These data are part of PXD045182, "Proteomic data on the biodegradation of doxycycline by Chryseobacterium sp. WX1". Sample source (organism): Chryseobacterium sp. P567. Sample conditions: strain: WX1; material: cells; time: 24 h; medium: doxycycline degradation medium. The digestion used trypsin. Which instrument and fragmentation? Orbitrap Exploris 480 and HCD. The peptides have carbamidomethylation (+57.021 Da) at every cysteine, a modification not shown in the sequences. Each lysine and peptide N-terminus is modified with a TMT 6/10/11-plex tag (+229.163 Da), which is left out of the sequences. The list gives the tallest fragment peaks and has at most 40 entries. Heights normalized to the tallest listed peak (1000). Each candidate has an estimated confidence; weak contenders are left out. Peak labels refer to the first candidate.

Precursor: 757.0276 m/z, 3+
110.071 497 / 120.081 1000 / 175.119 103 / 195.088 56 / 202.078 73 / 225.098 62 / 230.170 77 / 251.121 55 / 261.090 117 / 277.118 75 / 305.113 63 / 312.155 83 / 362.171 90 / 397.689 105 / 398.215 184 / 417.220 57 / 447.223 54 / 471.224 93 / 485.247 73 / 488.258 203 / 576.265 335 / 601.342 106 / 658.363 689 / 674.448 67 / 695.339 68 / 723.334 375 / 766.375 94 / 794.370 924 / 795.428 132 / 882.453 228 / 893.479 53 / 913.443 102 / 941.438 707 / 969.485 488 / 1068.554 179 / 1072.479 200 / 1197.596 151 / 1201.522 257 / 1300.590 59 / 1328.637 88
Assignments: 175.119 (y1 +R), 417.220 (y3 +QN), 488.258 (y4 +A), 601.342 (y5 +I), 658.363 (y6 +G), 795.428 (y7 +H), 398.215 (y7^2), 882.453 (y8 +S), 969.485 (y9 +S), 485.247 (y9^2), 1068.554 (y10 +V), 1197.596 (y11 +E), 1328.637 (y12 +M), 447.223 (b2 +GC), 576.265 (b3 +E), 723.334 (b4 +F), 794.370 (b5 +A), 941.438 (b6 +F), 1072.479 (b7 +M), 1201.522 (b8 +E), 1300.590 (b9 +V), 695.339 (a4), 766.375 (a5), 913.443 (a6), 195.088 (int. HG), 225.098 (int. SH), 261.090 (int. ME), 277.118 (int. EF), 110.071 (immonium H), 120.081 (immonium F), 230.170 (tag ion)
Call: GCEFAFMEVSSHGIAQNR (confidence 99%)
PTMs: only the fixed ones | Intensity explained: 92% | Backbone bonds with an ion: 15 of 17 | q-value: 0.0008 | Residues the ladder does not order: G1-C2, Q16-N17